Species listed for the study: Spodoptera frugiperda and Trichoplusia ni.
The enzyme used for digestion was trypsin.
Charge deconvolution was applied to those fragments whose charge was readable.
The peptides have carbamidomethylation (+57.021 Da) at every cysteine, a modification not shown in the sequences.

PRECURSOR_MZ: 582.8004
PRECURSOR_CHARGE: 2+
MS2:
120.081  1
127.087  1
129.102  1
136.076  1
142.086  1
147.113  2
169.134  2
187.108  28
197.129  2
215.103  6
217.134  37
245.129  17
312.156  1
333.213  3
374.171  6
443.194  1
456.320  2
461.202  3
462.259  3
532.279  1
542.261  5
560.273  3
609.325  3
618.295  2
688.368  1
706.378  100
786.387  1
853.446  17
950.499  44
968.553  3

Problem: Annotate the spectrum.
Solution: 147.113 = y1 | 333.213 = y3 | 462.259 = y4 | 609.325 = y5 | 706.378 = y6 | 853.446 = y7 | 950.499 = y8 | 215.103 = b2 | 312.156 = b3 | 129.102 = y1-H2O | 688.368 = y6-H2O | 187.108 = a2 | 169.134 = int VP-CO | 197.129 = int VP | 217.134 = int PF-CO | 245.129 = int PF | 374.171 = int PFE | 461.202 = int PFES | 560.273 = int PFESV | 618.295 = int PFPFE | 120.081 = imm F

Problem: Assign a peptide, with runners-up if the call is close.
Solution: DVPFPFESVK, probability 99%

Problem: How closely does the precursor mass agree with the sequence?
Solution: A theoretical m/z of 582.8004 puts the error at 0.0 ppm.

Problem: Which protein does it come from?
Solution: SFRICE_010656 (SFRICE_010656, A0A2H1V878, Spodoptera frugiperda), residues 635 to 644 (other genes whose proteins hold it: 2).

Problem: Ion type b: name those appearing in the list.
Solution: b2 and b3.

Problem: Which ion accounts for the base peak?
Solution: The m/z 706.378 peak is y6, meaning the last 6 residues (PFESVK), charge 1+.